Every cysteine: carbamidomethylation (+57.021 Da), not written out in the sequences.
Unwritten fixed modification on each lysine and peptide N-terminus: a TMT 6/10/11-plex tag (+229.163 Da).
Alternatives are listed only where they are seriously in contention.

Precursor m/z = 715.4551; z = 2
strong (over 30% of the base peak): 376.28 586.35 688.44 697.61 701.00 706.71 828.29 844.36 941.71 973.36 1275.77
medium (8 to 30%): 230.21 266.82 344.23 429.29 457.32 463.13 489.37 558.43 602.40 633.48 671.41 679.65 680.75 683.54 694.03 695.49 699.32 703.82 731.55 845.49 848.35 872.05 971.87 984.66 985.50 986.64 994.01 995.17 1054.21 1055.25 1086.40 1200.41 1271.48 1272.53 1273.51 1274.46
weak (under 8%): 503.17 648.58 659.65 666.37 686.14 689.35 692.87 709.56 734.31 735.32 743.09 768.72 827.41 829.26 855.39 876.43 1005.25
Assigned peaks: prec-H2O(2+) (706.71), b3 (586.35), y1 (376.28), b5 (828.29), y5 (844.36), y6 (973.36), b6 (941.71), y3 (602.40), b4 (699.32), y4 (731.55), y2 (489.37), b1 (344.23), b2 (457.32), a4 (671.41), a2 (429.29), a3 (558.43), y5 isotope (845.49), b5 isotope (829.26), y5-NH3 (827.41)
Peptide candidates:
1. NLEIELLK	0.99
Modifications: only the fixed ones
Chemical formula: C60[13C]8H118N12[15N]2O18
Precursor error: -0.1 ppm
Intensity explained: 40%
From protein: HAUS augmin-like complex subunit 2 (HAUS2, Q9NVX0)
Location: 64-71
Species: Homo sapiens
Neutral mass: 1428.896 Da
Residues the ladder does not order: none

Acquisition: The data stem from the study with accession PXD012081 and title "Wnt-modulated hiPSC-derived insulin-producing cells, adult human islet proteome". The sample comes from Homo sapiens. Sample conditions: run type: fraction series; material: hiPSC-derived pancreatic endocrine cells and adult pancreatic islets (mixed in TMT pool); extract: basic pH reversed-phase peptide fraction. Protease for the digest: trypsin. Note that the data were acquired on Orbitrap Fusion with CID fragmentation. Fragment tolerance: 0.5 m/z.